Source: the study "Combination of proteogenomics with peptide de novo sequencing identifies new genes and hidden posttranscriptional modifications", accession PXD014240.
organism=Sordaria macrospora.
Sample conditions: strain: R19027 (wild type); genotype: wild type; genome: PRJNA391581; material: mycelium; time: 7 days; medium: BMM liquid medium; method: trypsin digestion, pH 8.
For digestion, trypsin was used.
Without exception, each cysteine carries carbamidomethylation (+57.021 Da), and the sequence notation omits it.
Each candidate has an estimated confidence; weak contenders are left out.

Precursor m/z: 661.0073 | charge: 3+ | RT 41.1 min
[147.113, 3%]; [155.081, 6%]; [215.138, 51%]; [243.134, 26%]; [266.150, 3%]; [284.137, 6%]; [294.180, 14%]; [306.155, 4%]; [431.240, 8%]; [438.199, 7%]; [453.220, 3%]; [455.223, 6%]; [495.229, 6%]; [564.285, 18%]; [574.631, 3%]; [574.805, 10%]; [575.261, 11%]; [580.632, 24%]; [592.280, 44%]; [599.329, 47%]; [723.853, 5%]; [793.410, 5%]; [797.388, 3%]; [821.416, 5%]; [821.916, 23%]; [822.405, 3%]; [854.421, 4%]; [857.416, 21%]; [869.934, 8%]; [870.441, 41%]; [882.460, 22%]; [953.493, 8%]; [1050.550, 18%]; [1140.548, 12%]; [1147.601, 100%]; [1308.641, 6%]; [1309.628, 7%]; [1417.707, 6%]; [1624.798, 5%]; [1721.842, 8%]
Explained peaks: 147.113 y1 | 155.081 internal PG | 215.138 a2 | 243.134 b2 | 266.150 internal PPA | 284.137 internal PW | 294.180 y2 | 306.155 internal PAH | 431.240 y3 | 453.220 internal PAHF | 455.223 internal PGSVN | 592.280 internal PGSVNH | 599.329 y5 | 821.416 y15++ | 869.934 y16++ | 882.460 y7 | 953.493 y8 | 1050.550 y9 | 1147.601 y10 | 1624.798 y15-NH3 | 1721.842 y16-NH3
Top hit: IEPGSVNHPPAPWPAHFK
Confidence in the match: 0.99
Modifications: none
Elemental formula: C94H133N25O23
Theoretical neutral mass: 1980.0006 Da
Intensity explained: 65%
Backbone bonds with an ion: 10 of 17
Protein match: FAD/NAD(P)-binding domain-containing protein (SMACR_05687, A0A8S8ZW16)
Organism: Sordaria macrospora
Precursor neutral mass: 1980.000 Da
Residues whose order the peaks leave open: I1-E2, G4-H8, P12-W13, P14-A15